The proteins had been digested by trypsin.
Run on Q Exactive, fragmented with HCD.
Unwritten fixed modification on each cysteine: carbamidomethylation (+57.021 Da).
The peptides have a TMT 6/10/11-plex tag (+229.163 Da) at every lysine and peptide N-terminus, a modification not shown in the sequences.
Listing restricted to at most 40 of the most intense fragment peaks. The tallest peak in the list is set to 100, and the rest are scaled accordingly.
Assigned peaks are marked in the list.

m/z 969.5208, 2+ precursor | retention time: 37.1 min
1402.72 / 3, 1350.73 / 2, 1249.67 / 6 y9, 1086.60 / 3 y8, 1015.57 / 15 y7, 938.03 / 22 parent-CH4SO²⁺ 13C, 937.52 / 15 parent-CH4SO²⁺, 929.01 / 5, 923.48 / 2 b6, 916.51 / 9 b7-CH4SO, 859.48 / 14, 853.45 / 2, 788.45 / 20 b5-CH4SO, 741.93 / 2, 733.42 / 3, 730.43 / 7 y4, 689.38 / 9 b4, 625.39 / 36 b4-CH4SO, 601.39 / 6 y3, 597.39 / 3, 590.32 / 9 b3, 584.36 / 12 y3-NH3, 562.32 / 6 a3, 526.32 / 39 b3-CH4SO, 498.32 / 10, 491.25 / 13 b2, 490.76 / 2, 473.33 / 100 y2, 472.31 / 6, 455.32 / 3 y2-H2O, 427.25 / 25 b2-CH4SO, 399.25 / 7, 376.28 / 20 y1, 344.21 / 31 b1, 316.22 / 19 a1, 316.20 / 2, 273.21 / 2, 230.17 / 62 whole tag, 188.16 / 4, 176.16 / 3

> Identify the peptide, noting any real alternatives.
NM[+15.9949]VVYAGVEEQPK
P(correct): 99%